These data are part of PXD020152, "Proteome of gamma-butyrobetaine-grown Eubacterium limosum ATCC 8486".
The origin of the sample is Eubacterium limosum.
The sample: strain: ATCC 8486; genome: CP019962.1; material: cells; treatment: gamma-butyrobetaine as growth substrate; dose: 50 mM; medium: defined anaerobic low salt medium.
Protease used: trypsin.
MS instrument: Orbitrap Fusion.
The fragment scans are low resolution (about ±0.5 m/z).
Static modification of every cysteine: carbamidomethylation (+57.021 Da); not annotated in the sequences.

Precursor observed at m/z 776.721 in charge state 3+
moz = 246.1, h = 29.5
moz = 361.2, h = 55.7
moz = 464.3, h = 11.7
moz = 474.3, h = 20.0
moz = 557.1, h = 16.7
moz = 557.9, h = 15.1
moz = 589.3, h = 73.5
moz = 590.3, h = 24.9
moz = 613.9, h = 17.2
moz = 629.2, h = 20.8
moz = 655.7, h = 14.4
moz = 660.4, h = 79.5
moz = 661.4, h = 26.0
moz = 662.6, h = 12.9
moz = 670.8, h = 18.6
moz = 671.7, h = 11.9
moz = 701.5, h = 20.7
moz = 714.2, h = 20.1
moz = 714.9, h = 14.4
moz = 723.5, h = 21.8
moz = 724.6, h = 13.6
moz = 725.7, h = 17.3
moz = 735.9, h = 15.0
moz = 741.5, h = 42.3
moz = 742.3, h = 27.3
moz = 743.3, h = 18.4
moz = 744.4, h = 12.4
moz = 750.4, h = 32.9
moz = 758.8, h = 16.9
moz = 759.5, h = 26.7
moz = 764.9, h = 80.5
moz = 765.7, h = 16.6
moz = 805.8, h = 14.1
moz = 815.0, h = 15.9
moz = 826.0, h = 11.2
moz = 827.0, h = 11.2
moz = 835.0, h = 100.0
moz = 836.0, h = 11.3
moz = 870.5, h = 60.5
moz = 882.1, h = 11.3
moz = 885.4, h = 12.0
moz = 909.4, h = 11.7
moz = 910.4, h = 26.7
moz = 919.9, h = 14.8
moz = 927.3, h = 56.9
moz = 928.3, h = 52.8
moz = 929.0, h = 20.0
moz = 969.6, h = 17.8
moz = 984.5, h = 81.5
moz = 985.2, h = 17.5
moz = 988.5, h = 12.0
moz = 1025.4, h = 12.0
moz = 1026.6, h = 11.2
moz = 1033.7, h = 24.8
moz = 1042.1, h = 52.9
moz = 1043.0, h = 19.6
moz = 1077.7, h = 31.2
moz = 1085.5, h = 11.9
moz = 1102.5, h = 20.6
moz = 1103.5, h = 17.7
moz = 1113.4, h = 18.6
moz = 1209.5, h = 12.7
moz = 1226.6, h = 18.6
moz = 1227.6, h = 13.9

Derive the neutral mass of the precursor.
M = (m/z − 1.00728) × 3 = 2327.141 Da.

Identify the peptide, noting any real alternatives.
QVNESNAAIDAINSQIADLDAR - 0.99

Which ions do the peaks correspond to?
b_16²⁺ (835.0), b_19²⁺ (984.5), y_6 (660.4), y_5 (589.3), b_17²⁺ (870.5), b_9 (927.3), y_3 (361.2), b_20²⁺ (1042.1), b_21²⁺ (1077.7), y_2 (246.1), b_9-NH3 (910.4), y_6 13C (661.4), y_5 13C (590.3), y_13²⁺ (701.5), y_10 (1102.5), b_14²⁺ (714.2), y_4 (474.3), b_13²⁺ (670.8), b_11 (1113.4), b_12 (1226.6), y_10 13C (1103.5), b_12²⁺ (613.9), b_12 13C (1227.6), y_9 (988.5), b_10-NH3 (1025.4), b_9-H2O (909.4), b_16-H2O²⁺ (826.0)